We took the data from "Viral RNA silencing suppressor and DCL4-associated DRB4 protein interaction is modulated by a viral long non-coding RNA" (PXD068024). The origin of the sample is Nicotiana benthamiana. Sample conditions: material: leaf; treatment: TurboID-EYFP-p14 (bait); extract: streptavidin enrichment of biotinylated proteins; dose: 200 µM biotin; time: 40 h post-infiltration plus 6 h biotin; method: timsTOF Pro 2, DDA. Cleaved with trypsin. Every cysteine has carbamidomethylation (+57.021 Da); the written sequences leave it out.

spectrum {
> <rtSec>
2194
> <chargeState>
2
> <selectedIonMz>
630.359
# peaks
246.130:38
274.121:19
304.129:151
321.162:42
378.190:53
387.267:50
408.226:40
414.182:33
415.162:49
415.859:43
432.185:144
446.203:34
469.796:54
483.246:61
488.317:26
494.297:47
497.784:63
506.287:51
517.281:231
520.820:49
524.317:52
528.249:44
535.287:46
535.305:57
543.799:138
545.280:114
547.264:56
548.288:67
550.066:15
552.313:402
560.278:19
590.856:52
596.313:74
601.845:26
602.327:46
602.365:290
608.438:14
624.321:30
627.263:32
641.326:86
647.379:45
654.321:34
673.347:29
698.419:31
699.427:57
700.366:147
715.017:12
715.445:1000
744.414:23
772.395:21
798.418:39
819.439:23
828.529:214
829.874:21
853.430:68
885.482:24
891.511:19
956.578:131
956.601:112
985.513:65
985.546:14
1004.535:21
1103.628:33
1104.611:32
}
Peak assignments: 387.267 y3 +VIR; 488.317 y4 +T; 602.365 y5 +N; 715.445 y6 +L; 828.529 y7 +I; 956.578 y8 +Q; 1103.628 y9 +M[+15.9949]; 552.313 y9++; 601.845 y10++ +V; 304.129 b3 +GVM[+15.9949]; 432.185 b4 +Q; 545.280 b5 +I; 772.395 b7 +LN; 698.419 y6-NH3; 469.796 y8-H2O++; 543.799 y9-NH3++; 414.182 b4-H2O; 415.162 b4-NH3; 528.249 b5-NH3; 641.326 b6-NH3; 517.281 a5
Possible identities:
1. GVM[+15.9949]QILNTVIR | very strong, 99%
Modifications: oxidation on M3 | Chemical formula: C54H98N16O16S | Calculated monoisotopic mass: 1258.7067 Da | Backbone bonds with an ion: 8 of 10 | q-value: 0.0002 | Residues the ladder does not order: V9-R11